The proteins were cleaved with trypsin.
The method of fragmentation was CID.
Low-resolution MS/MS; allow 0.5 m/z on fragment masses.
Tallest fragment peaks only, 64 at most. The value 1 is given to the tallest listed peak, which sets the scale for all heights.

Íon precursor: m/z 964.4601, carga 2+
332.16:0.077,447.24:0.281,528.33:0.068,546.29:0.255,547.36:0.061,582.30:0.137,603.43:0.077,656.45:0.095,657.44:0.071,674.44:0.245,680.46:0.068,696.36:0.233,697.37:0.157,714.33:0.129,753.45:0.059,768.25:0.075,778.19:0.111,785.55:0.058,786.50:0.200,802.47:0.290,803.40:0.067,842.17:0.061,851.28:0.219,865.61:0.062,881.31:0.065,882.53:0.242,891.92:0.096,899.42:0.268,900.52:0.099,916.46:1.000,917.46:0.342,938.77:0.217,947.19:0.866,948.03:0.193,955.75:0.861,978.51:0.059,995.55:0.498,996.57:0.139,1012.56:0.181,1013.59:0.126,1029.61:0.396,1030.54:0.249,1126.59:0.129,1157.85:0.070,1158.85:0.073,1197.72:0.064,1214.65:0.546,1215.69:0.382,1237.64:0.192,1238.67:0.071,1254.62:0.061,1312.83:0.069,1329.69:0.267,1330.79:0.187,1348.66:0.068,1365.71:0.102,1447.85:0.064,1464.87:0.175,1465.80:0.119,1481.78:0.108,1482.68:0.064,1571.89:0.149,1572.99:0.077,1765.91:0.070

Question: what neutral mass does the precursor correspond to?
1926.906 Da, which is the difference m/z − 1.00728 multiplied by 2.

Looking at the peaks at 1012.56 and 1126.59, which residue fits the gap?
It works out to 114.03, which fits asparagine (N) (residue mass 114.04).

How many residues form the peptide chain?
Residue count: 17.

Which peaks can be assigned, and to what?
332.16	y(3)
447.24	y(4)
546.29	y(5)
674.44	y(6)
802.47	y(7)
916.46	y(8)
1029.61	y(9)
1214.65	y(11)
1329.69	y(12)
1571.89	y(14)
786.50	y(14)^2
851.28	y(15)^2
714.33	b(6)
899.42	b(8)
1012.56	b(9)
1126.59	b(10)
1254.62	b(11)
1481.78	b(13)
528.33	y(5)-H2O
785.55	y(7)-NH3
1197.72	y(11)-NH3
842.17	y(15)-H2O^2
582.30	b(5)-NH3
696.36	b(6)-H2O
753.45	b(7)-H2O
881.31	b(8)-H2O
995.55	b(9)-NH3
1237.64	b(11)-NH3
1365.71	b(12)-NH3
656.45	y(6)-H2O or y(12)-H2O^2
955.75	parent-H2O^2
547.36	y(5) iso1
803.40	y(7) iso1
900.52	b(8) iso1
917.46	y(8) iso1
996.57	b(9)-NH3 iso1
1013.59	b(9) iso1
1030.54	y(9) iso1
1215.69	y(11) iso1
1238.67	b(11)-NH3 iso1
1330.79	y(12) iso1
1482.68	b(13) iso1
1572.99	y(14) iso1

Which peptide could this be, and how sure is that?
QVENQDGQINQQVDNAK, probability 0.99

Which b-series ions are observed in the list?
b6, b8, b9, b10, b11 and b13.

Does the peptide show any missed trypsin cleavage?
The peptide contains none.

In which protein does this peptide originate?
Uncharacterized protein (NWMN_2332, A0A0H3KAC7), residues 111 to 127.